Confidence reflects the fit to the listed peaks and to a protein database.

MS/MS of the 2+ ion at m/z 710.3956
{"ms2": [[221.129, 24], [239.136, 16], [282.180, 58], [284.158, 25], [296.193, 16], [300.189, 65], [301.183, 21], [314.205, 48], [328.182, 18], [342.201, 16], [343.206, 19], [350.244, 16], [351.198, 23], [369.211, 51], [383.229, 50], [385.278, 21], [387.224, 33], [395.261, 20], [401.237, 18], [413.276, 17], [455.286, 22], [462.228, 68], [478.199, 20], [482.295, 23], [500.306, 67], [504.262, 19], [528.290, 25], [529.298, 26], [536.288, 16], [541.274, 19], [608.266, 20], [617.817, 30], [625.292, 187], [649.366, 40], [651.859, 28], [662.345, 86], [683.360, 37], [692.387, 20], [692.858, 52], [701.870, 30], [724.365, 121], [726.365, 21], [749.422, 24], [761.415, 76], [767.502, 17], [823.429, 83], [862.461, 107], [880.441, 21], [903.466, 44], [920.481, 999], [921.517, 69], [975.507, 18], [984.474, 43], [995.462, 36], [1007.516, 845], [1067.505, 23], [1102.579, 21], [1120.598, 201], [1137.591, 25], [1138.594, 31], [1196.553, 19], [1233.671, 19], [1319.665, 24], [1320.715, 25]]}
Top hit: VSLLSPVVYASER 0.99
Modifications: none | Formula: C64H106N16O20 | Theoretical neutral mass: 1418.7769 Da | Precursor error: -0.2 ppm | Share of listed intensity explained: 72% | Bond coverage: 9 of 12 | Neutral mass: 1418.777 Da
Interpreted peaks:
920.481: y8
1007.516: y9
1120.598: y10
625.292: y5
724.365: y6
823.429: y7
462.228: y4
500.306: b5
300.189: b3
282.180: b3-H2O
383.229: int SPVV
314.205: int SLL
903.466: y8-NH3
651.859: y12-H2O 2+
1320.715: y12
284.158: int SPV
482.295: b5-H2O
385.278: a4
1102.579: y10-H2O
608.266: y5-NH3
395.261: b4-H2O
1233.671: y11
504.262: y9 2+
401.237: int SLLS
413.276: b4

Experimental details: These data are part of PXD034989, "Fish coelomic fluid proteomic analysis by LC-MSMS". Proteins were subjected to digestion with trypsin. Spectrometer: timsTOF Pro.